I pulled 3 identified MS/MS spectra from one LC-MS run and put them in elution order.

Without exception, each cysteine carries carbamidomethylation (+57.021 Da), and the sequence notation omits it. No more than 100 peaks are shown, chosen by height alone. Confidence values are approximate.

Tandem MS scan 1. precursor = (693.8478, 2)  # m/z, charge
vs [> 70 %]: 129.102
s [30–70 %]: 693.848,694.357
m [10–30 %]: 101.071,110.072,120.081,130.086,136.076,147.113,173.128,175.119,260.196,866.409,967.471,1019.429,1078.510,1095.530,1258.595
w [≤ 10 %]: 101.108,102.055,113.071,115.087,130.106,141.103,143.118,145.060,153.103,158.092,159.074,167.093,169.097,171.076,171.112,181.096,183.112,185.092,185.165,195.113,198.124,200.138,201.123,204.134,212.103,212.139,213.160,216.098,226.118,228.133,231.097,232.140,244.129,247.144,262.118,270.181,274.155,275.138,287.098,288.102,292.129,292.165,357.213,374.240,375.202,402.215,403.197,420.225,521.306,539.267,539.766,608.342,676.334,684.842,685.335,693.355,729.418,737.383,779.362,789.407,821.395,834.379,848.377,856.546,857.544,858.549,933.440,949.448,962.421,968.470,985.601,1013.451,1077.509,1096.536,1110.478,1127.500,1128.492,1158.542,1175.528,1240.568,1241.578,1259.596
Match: KYQTEESFNLK
How sure: secure, 99%
Molecular formula: C62H95N15O21 | Backbone bonds with an ion: 9 of 10 | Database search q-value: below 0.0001 | Order taken from the database: T4-E5
Matched peaks:
- 101.071: Imm-Q
- 101.108: a(1)
- 102.055: Imm-E
- 120.081: Imm-F
- 129.102: y(1)-H2O
- 130.086: y(1)-NH3
- 130.106: y(1)-H2O iso1
- 136.076: Imm-Y
- 147.113: y(1)
- 200.138: int. NL-CO
- 228.133: int. NL
- 231.097: int. TE
- 260.196: y(2)
- 262.118: int. FN
- 274.155: b(2)-H2O
- 275.138: b(2)-NH3
- 292.129: int. YQ
- 292.165: b(2)
- 357.213: y(3)-NH3
- 374.240: y(3)
- 375.202: int. FNL
- 402.215: b(3)-H2O
- 403.197: b(3)-NH3
- 420.225: b(3)
- 521.306: y(4)
- 539.267: y(9)-H2O²⁺
- 539.766: y(9)-H2O²⁺ iso1
- 608.342: y(5)
- 684.842: precursor-H2O²⁺
- 685.335: precursor-NH3²⁺
- 693.848: precursor²⁺
- 737.383: y(6)
- 779.362: b(6)
- 848.377: b(7)-H2O
- 967.471: y(8)
- 968.470: y(8) iso1
- 1013.451: b(8)
- 1078.510: y(9)-NH3
- 1095.530: y(9)
- 1096.536: y(9) iso1
- 1110.478: b(9)-NH3
- 1127.500: b(9)
- 1241.578: y(10)-NH3
- 1258.595: y(10)
- 1259.596: y(10) iso1

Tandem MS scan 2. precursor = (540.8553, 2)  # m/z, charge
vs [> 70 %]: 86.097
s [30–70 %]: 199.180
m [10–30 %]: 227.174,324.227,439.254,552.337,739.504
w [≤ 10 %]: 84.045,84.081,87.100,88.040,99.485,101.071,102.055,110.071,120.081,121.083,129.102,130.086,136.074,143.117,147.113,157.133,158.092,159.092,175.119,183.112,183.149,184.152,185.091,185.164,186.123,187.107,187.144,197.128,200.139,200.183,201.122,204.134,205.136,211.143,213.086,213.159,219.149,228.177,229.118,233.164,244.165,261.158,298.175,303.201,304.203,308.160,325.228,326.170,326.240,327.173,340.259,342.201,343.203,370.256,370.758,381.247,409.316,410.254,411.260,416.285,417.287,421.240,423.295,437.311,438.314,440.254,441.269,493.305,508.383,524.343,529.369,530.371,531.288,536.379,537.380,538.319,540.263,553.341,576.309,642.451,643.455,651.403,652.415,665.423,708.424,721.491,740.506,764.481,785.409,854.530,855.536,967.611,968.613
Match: LLDPILLVGK
How sure: secure, 99%
Molecular formula: C52H93N11O13 | Backbone bonds with an ion: 9 of 9 | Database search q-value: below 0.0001 | Order taken from the database: none
Matched peaks:
- 84.081: Imm-K-NH3
- 86.097: Imm-L/I
- 87.100: Imm-L/I iso1
- 88.040: Imm-D
- 129.102: y(1)-H2O
- 130.086: y(1)-NH3
- 147.113: y(1)
- 183.149: int. PI-CO
- 184.152: int. PI-CO iso1
- 185.091: int. DP-CO
- 185.164: int. LV-CO
- 186.123: y(2)-H2O
- 187.107: y(2)-NH3
- 199.180: a(2)
- 200.183: a(2) iso1
- 201.122: int. LD-CO
- 204.134: y(2)
- 205.136: y(2) iso1
- 211.143: int. PI
- 213.086: int. DP
- 213.159: int. LV
- 227.174: b(2)
- 228.177: b(2) iso1
- 229.118: int. LD
- 303.201: y(3)
- 304.203: y(3) iso1
- 324.227: int. PIL
- 325.228: int. PIL iso1
- 326.170: int. LDP
- 326.240: int. LLV
- 327.173: int. LDP iso1
- 340.259: int. ILL
- 342.201: b(3)
- 343.203: b(3) iso1
- 370.256: y(7)²⁺
- 370.758: y(7)²⁺ iso1
- 411.260: a(4)
- 416.285: y(4)
- 417.287: y(4) iso1
- 421.240: b(4)-H2O
- 437.311: int. PILL
- 438.314: int. PILL iso1
- 439.254: b(4)
- 440.254: b(4) iso1
- 524.343: a(5)
- 529.369: y(5)
- 530.371: y(5) iso1
- 536.379: int. PILLV
- 537.380: int. PILLV iso1
- 552.337: b(5)
- 553.341: b(5) iso1
- 642.451: y(6)
- 643.455: y(6) iso1
- 665.423: b(6)
- 739.504: y(7)
- 740.506: y(7) iso1
- 854.530: y(8)
- 855.536: y(8) iso1
- 967.611: y(9)
- 968.613: y(9) iso1

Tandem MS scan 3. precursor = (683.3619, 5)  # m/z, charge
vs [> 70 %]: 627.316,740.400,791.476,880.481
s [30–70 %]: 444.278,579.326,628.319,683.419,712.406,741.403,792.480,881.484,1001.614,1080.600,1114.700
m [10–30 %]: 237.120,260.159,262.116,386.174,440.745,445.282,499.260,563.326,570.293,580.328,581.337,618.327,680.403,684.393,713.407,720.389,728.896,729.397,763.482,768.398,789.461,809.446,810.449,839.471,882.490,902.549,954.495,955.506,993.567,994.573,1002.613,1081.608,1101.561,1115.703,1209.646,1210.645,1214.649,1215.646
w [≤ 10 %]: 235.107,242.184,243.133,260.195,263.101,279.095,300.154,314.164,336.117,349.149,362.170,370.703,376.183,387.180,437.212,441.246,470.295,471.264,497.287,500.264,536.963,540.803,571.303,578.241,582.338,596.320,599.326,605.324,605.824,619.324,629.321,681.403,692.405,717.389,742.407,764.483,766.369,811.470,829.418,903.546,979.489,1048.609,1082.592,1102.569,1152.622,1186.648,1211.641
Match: RDNIAGLVDFLKNPTTYDGLESIAEVHPSIK
How sure: secure, 99%
Molecular formula: C152H242N40O49 | Backbone bonds with an ion: 20 of 30 | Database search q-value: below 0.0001 | Order taken from the database: R1-N3, K12-N13, P14-T16, Y17-L20, P28-S29, I30-K31
Matched peaks:
- 235.107: int. DF-CO
- 242.184: y(2)-H2O
- 243.133: int. LE
- 260.195: y(2)
- 263.101: int. DF
- 279.095: int. YD
- 300.154: int. PTT
- 314.164: b(6)²⁺
- 336.117: int. YDG
- 362.170: int. VDF
- 370.703: b(7)²⁺
- 376.183: int. DFL
- 386.174: b(3)
- 387.180: b(3) iso1
- 437.212: int. AEVH
- 440.745: y(8)²⁺
- 441.246: int. KNPT
- 444.278: y(4)
- 445.282: y(4) iso1
- 471.264: a(4)
- 497.287: y(9)²⁺
- 499.260: b(4)
- 500.264: b(4) iso1
- 540.803: y(10)²⁺
- 563.326: y(5)-H2O
- 570.293: b(5)
- 578.241: int. PTTYD
- 581.337: y(5)
- 582.338: y(5) iso1
- 596.320: y(11)-H2O²⁺
- 599.326: a(6)
- 605.324: y(11)²⁺
- 605.824: y(11)²⁺ iso1
- 627.316: b(6)
- 628.319: b(6) iso1
- 629.321: b(6) iso2
- 680.403: y(6)
- 681.403: y(6) iso1
- 712.406: a(7)
- 713.407: a(7) iso1
- 720.389: b(13)-NH3²⁺
- 728.896: b(13)²⁺
- 729.397: b(13)²⁺ iso1
- 740.400: b(7)
- 741.403: b(7) iso1
- 742.407: b(7) iso2
- 809.446: y(7)
- 810.449: y(7) iso1
- 811.470: a(8)
- 829.418: y(15)²⁺
- 839.471: b(8)
- 880.481: y(8)
- 881.484: y(8) iso1
- 882.490: y(8) iso2
- 954.495: b(9)
- 955.506: b(9) iso1
- 993.567: y(9)
- 994.573: y(9) iso1
- 1080.600: y(10)
- 1081.608: y(10) iso1
- 1101.561: b(10)
- 1102.569: b(10) iso1
- 1186.648: a(11)
- 1209.646: y(11)
- 1210.645: y(11) iso1
- 1211.641: y(11) iso2
- 1214.649: b(11)
- 1215.646: b(11) iso1

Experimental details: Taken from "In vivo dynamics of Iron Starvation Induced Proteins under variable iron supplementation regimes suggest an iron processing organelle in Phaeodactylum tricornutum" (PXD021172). The sample was sourced from Phaeodactylum tricornutum. Recorded for this sample: material: cells. For digestion, trypsin was used. Instrument of acquisition: Q Exactive Plus.